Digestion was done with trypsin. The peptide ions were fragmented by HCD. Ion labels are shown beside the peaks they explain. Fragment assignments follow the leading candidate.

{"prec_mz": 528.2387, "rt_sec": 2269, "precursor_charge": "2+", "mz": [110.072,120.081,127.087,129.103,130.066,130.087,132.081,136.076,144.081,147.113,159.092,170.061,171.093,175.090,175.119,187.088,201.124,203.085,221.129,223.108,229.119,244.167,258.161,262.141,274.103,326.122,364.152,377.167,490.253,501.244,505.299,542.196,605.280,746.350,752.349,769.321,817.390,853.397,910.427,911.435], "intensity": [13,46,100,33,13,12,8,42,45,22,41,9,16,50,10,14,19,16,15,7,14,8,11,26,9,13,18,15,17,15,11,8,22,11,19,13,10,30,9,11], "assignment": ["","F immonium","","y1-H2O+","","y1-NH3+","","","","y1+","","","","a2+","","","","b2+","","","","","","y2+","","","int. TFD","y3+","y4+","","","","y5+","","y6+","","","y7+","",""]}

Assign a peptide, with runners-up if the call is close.
AMTFDLDDK (99%)